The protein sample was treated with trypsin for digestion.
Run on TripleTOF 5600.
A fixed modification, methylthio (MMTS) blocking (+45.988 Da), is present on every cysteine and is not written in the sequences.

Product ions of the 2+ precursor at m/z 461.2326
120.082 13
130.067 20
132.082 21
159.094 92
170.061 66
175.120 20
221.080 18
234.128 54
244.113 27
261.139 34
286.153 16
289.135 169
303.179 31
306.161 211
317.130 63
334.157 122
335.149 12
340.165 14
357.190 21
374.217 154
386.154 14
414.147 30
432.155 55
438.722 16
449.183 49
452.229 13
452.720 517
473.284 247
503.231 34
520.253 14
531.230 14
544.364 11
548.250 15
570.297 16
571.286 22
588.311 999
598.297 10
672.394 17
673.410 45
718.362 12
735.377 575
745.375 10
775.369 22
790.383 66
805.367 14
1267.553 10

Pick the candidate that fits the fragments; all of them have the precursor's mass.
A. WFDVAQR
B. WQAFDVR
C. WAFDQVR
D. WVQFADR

A, sequence WFDVAQR. How many b and y ions match? 9 for A, 2 for B, 2 for C and 3 for D.

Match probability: 99%
Ions assigned:
175.120	y1
303.179	y2
374.217	y3
473.284	y4
588.311	y5
735.377	y6
334.157	b2
449.183	b3
548.250	b4
286.153	y2-NH3
357.190	y3-NH3
570.297	y5-H2O
571.286	y5-NH3
718.362	y6-NH3
306.161	a2
520.253	a4
452.229	precursor-H2O^2
452.720	precursor-NH3^2
120.082	imm F
159.094	imm W